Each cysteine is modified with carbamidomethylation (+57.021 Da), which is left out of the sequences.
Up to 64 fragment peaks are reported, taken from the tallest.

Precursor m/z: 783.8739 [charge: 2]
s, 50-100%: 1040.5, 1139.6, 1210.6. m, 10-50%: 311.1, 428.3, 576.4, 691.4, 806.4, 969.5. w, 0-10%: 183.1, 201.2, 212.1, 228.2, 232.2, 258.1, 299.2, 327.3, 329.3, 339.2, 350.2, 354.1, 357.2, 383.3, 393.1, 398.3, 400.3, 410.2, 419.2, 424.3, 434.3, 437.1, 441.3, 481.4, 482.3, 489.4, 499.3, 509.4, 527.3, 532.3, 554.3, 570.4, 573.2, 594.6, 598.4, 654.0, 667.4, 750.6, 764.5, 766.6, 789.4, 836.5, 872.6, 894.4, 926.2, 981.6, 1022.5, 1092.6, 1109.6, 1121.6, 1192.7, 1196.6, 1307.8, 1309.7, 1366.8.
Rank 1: EAGVAVAYDDSGSIGR 99%
Modified residues: none
Chemical formula: C65H103N19O26
Calculated mass: 1565.7322 Da
Matched intensity: 81%
Backbone bonds with an ion: 11 of 15
Fragment ions: b2-H2O = 183.1; y2 = 232.2; b3 = 258.1; y3-H2O = 327.3; a4 = 329.3; b4-H2O = 339.2; b4 = 357.2; a5 = 400.3; b5-H2O = 410.2; b5 = 428.3; y5 = 489.4; a6 = 499.3; b6-H2O = 509.4; b6 = 527.3; y6 = 576.4; b7 = 598.4; y7 = 691.4; y8 = 806.4; y9 = 969.5; y10-H2O = 1022.5; y10 = 1040.5; y11-H2O = 1121.6; y11 = 1139.6; y12-H2O = 1192.7; y12 = 1210.6; y14 = 1366.8

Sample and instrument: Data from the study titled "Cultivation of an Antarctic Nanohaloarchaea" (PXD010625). Sample details: run type: fraction series; organism: Candidatus Nanohaloarchaeum antarcticus with Halorubrum lacusprofundi (enrichment co-culture); material: cells (whole cell protein extract); extract: SDS-PAGE gel slice, in-gel trypsin digest; fraction: gel slice 95-175 kDa. The proteins underwent trypsin digestion. Source instrument: Orbitrap Fusion Lumos. MS2 resolution: low (0.5 m/z tolerance).